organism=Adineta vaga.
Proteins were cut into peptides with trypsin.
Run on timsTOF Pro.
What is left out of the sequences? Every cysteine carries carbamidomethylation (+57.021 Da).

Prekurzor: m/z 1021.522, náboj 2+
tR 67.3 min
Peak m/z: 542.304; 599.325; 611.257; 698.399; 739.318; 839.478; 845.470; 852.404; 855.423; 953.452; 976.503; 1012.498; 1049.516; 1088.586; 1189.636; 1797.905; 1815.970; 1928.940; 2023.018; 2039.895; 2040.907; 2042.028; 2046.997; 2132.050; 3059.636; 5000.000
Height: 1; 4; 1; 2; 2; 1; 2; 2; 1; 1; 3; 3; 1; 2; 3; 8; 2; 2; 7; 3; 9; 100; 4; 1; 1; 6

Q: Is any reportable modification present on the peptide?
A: None to report.

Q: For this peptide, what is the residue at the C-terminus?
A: Arginine (R)

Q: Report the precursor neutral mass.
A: A neutral mass of 2041.029 Da follows from (m/z − 1.00728) × 2.

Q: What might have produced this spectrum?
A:
#1 LMHNDQLTIMFVGGPNVR: confident

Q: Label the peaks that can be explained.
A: 542.304 [y5], 599.325 [y6], 698.399 [y7], 845.470 [y8], 976.503 [y9], 1797.905 [y16], 1928.940 [y17], 611.257 [b5], 739.318 [b6], 852.404 [b7], 953.452 [b8], 1049.516 [b9-NH3], 2042.028 [parent]

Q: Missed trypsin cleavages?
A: No, none.